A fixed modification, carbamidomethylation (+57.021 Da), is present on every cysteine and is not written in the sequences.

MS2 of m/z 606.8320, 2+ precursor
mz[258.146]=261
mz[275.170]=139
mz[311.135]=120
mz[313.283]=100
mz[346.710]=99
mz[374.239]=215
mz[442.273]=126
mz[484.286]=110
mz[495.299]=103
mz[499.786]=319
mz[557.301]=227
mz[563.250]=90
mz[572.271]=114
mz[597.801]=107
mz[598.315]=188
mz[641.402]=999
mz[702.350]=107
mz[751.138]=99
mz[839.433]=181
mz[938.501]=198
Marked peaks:
  258.146 y2-NH3
  275.170 y2
  374.239 y3
  442.273 y8²⁺
  499.786 y9²⁺
  557.301 y10²⁺
  572.271 b5
  598.315 parent-NH3²⁺
  641.402 y6
  839.433 b8
  938.501 b9
Likeliest peptide: VDDNKPAVVQK (prob. 99%)
Mods: none; Molecular formula: C52H89N15O18; Calculated mass: 1211.6510 Da; Precursor error: -1.3 ppm; Matched intensity: 76%; Bonds covered: 6 of 10; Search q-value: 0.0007; Protein: Tetratricopeptide repeat protein (MXAN_4870, Q1D2U5); Organism: Myxococcus xanthus; Cleavage: one end was not made by the enzyme

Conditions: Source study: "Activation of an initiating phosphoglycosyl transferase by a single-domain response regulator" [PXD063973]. The sample was sourced from Myxococcus xanthus DK 1622. The sample: strain: DK1622 background; material: cells. The enzyme used for digestion was trypsin. Fragmentation by HCD; spectra measured on Orbitrap Exploris 480.